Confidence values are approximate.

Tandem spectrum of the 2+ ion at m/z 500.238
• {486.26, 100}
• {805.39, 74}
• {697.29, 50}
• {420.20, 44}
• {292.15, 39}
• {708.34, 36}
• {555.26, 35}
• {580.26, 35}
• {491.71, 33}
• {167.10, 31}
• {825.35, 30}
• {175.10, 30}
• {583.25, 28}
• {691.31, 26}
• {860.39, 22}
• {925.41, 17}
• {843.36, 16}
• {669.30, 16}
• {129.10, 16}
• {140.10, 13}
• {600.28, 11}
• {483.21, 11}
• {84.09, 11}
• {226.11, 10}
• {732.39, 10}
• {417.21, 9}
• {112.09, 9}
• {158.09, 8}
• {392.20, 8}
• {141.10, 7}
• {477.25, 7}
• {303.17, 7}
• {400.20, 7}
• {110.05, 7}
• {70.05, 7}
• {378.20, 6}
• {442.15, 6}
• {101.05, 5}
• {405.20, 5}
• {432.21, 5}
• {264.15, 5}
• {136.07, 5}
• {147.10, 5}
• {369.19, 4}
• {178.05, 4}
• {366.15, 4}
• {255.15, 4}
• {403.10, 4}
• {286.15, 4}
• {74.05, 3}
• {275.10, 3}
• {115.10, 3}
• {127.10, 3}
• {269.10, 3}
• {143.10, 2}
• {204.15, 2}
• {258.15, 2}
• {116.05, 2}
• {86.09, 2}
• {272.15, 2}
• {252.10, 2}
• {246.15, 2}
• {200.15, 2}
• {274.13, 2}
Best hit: [Carbamidomethyl]-HPQYNQR (65%); H[Carbamidomethyl]PQYNQR (25%)
The fragments leave the site open.
Protein: Cathepsin G (CTSG, P08311)
Position in protein: 97-103
Species: Homo sapiens
Measured neutral mass: 998.461 Da
Annotated peaks for the first candidate: 158.09 -> y1-NH3, 264.15 -> a2, 274.13 -> b2-H2O, 286.15 -> y2-NH3, 303.17 -> y2, 392.20 -> a3, 400.20 -> y3-NH3, 417.21 -> y3, 420.20 -> b3, 555.26 -> a4, 583.25 -> b4, 669.30 -> a5, 691.31 -> y5-NH3, 697.29 -> b5, 708.34 -> y5, 805.39 -> y6, 825.35 -> b6

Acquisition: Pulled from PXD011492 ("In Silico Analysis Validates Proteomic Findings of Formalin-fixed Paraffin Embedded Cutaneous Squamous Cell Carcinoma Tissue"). The sample material stems from Homo sapiens. The study profiles the proteome of cutaneous squamous cell carcinoma against normal skin using formalin-fixed paraffin-embedded, laser-capture microdissected tissue. Tumor and matched normal skin from the same patients were analysed by label-free LC-MS/MS, and the altered proteins were checked against public protein and gene expression databases. Recorded for this sample: material: skin tissue, formalin-fixed paraffin-embedded, laser-capture microdissected; clinical group: cutaneous squamous cell carcinoma tumor. The protease here was trypsin. Note that the instrument was LTQ Orbitrap.